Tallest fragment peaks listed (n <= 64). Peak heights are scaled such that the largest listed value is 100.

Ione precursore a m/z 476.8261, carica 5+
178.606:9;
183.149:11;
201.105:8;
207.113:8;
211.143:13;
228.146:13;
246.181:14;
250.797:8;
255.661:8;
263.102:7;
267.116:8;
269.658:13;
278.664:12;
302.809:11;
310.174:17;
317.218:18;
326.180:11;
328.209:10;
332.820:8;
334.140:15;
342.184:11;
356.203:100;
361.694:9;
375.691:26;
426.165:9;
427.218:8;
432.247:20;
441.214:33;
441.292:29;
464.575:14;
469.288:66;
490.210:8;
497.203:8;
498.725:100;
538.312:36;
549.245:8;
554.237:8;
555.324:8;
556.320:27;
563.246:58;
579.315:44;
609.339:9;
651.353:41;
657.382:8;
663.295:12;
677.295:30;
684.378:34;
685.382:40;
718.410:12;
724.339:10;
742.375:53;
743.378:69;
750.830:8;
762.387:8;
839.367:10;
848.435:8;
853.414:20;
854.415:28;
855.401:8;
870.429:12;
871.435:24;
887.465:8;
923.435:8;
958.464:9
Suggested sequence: RRGHNEMDEPMFTQPLMYK [90%]
Bonds covered: 8 of 18 | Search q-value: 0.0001 | Protein match: 2-oxoglutarate dehydrogenase-like, mitochondrial (Ogdhl, E9Q7L0) | Protein's organism: Mus musculus | Order not fixed by the main ion series: R1-E6, M7-D8, P10-M11, T13-Q14, P15-L16, Y18-K19
Annotation: 250.797 b6+++; 310.174 y2; 326.180 y5++; 332.820 b8+++; 342.184 internal-PLM; 375.691 b6++; 441.214 y3; 490.210 b8-NH3++; 498.725 b8++; 554.237 b9-H2O++; 563.246 b9++; 651.353 y5; 677.295 b11++; 750.830 b12++; 762.387 y6-NH3
Looks chimeric with: RAQLSQYFDAVK, 3+, precursor 475.92. Ions: 228.146 b2; 246.181 y2; 317.218 y3; 356.203 b3; 432.247 y4; 469.288 b4; 556.320 b5; 579.315 y5; 684.378 b6; 742.375 y6

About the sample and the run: Taxonomy: Mus musculus. Recorded for this sample: strain: NRAS-mutated mouse melanoma cells; material: cultured melanoma cells; medium: HAM F-12 with 10% fetal bovine serum; extract: anti-ARAF immunoprecipitation, on-bead tryptic digest. Protease for the digest: trypsin. Data were collected with HCD fragmentation on Q Exactive HF-X.